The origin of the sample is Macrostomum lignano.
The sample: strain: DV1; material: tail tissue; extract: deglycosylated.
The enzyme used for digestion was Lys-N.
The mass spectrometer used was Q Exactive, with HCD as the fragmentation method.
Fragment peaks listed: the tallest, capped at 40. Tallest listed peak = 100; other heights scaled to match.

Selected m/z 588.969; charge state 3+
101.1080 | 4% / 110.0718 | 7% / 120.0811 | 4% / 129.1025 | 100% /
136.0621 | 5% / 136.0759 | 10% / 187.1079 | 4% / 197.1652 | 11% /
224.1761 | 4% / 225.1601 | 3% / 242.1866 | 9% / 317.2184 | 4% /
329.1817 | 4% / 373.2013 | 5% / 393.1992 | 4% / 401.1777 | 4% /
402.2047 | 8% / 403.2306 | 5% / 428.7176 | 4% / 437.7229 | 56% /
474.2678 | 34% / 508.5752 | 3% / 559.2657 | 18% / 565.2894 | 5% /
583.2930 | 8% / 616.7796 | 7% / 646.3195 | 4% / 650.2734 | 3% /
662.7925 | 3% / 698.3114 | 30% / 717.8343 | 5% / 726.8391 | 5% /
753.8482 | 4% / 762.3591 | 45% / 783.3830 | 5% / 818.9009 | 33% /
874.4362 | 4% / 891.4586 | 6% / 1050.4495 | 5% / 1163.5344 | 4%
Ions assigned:
a1: 101.1080
imm. Y: 136.0759
b2-H2O: 224.1761
b2-NH3: 225.1601
b2: 242.1866
y6^2+: 373.2013
int DER: 401.1777
y7-H2O^2+: 428.7176
y7^2+: 437.7229
y4: 474.2678
y12^3+: 508.5752
y9^2+: 559.2657
precursor-NH3^3+: 583.2930
y10^2+: 616.7796
b10^2+: 646.3195
y11^2+: 698.3114
y12-NH3^2+: 753.8482
y12^2+: 762.3591
y13^2+: 818.9009
y7: 874.4362
b7: 891.4586
Rank 1: KLKYDQDERDLRDA
Conf.: 99%
PTMs: none
Formula: C74H121N23O27
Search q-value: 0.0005
Termini: one end was not made by the enzyme